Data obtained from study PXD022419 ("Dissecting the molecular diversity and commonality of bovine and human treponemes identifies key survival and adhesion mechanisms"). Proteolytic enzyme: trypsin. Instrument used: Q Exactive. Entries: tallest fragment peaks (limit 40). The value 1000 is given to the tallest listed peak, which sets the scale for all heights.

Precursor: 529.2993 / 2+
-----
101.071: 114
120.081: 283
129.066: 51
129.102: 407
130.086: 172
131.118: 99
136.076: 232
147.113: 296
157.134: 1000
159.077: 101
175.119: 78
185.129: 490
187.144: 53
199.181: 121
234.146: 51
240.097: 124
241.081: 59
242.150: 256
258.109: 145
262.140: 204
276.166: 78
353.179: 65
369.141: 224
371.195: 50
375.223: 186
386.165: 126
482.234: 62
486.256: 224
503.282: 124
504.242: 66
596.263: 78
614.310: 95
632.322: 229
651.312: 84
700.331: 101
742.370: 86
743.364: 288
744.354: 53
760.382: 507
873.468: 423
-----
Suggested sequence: ALIQEQLDK
Estimated confidence: near certain, 99%
Modifications: none
Molecular formula: C46H80N12O16
Calculated mass: 1056.5815 Da
Matched intensity: 75%
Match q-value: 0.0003
Source protein: Acyltransferase (TPE_1689, S6A478)
Residues: 237-245
Measured neutral mass: 1056.584 Da
Order taken from the database: A1-L2
Interpreted peaks:
- 101.07: Imm-Q
- 129.10: y1-H2O
- 130.09: y1-NH3
- 147.11: y1
- 157.13: a2
- 185.13: b2
- 240.10: internal-QE-H2O
- 242.15: internal-IQ
- 258.11: internal-QE
- 262.14: y2
- 353.18: internal-IQE-H2O
- 371.20: internal-IQE
- 375.22: y3
- 386.17: internal-QEQ
- 486.26: y4-NH3
- 503.28: y4
- 614.31: y5-H2O
- 632.32: y5
- 742.37: y6-H2O
- 743.36: y6-NH3
- 760.38: y6
- 873.47: y7